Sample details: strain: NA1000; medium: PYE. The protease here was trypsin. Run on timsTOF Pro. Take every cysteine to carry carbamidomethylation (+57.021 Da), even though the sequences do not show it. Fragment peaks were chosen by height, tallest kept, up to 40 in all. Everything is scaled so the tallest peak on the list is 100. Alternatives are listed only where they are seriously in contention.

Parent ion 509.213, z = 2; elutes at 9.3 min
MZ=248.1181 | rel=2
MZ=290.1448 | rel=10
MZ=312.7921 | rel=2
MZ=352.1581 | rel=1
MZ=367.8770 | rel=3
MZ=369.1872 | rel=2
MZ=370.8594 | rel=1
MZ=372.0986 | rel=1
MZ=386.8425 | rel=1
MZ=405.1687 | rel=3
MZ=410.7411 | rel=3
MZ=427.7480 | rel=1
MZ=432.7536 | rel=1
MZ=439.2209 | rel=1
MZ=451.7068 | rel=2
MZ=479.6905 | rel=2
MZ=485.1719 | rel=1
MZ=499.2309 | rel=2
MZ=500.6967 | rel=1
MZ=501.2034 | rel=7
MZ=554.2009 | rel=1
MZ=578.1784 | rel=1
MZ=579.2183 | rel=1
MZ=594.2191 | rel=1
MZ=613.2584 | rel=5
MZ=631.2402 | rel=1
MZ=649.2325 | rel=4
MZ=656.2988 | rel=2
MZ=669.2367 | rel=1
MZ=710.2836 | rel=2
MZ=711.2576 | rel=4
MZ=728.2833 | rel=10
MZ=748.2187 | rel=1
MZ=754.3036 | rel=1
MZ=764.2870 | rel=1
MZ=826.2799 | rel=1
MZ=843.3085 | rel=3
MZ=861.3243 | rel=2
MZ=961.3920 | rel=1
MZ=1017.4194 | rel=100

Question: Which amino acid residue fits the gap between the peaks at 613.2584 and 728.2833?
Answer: Between the peaks lies a gap of 115.0249, matching aspartate (D), for which the residue mass is 115.0269.

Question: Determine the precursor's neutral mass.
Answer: 1016.411 Da, found by subtracting 1.00728 from the m/z and multiplying the difference by 2.

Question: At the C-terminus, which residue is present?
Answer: It is arginine (R).

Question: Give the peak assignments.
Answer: 290.1448: y2, 352.1581: b3-NH3, 369.1872: b3, 405.1687: y3, 500.6967: parent-NH3 2+, 613.2584: b5, 631.2402: y5-H2O, 649.2325: y5, 710.2836: b6-H2O, 711.2576: b6-NH3, 728.2833: b6, 826.2799: b7-NH3, 843.3085: b7, 861.3243: y7, 1017.4194: parent

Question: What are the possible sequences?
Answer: RPDEDDDR (confidence 99%)

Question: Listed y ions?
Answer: y2, y3, y5 and y7.

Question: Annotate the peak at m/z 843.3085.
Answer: The peak at m/z 843.3085 is b7: the first 7 residues (RPDEDDD), charge 1+.

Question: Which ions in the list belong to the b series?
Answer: b3, b5, b6 and b7.

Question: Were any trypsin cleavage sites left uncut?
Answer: Count: 0.